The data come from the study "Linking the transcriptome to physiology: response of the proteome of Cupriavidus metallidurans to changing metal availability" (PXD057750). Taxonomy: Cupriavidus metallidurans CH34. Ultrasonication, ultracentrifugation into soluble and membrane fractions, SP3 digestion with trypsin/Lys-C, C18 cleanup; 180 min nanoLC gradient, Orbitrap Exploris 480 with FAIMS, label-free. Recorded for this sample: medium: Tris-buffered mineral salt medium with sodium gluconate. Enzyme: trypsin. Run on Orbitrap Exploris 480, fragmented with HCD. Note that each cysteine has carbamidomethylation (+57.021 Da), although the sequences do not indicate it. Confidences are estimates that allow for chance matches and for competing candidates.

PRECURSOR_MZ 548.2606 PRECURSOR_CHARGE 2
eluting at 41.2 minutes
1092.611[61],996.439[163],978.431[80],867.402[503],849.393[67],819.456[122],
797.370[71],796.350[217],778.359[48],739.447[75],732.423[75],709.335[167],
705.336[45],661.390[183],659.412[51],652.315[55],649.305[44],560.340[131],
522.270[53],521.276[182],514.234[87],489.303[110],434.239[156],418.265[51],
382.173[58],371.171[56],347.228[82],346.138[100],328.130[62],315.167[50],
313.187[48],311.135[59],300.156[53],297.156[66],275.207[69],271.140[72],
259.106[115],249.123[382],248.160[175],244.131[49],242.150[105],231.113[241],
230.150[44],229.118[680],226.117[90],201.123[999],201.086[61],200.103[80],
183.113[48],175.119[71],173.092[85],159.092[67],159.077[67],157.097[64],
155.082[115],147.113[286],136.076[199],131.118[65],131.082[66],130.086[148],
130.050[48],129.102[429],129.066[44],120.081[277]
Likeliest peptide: VEASGMSWTK
Confidence: 99%
Modifications: none | Formula: C47H74N12O16S | Calculated monoisotopic mass: 1094.5066 Da | Error: +0.0 ppm | Explained intensity: 53% | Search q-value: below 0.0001 | Protein: Chaperone SurA (surA, Q1LRA3) | Position in protein: 174-183
Ion assignments: {"201.123": "a2", "229.118": "b2", "867.402": "y8", "129.102": "y1-H2O", "147.113": "y1", "521.276": "y4", "248.160": "y2", "709.335": "y6", "996.439": "y9", "434.239": "y3", "130.086": "y1-NH3", "173.092": "EA-CO internal", "978.431": "y9-H2O", "849.393": "y8-H2O", "159.077": "AS internal", "159.092": "immonium W", "131.082": "AS-CO internal", "201.086": "EA internal", "652.315": "y5", "300.156": "b3", "778.359": "y7-H2O", "230.150": "y2-H2O"}
Likely co-fragmented peptide: EFSATAAATVK/2 at m/z 548.29, with y3 347.228, y4 418.265, y5 489.303, y6 560.340, y7 661.390, y8 732.423, y9 819.456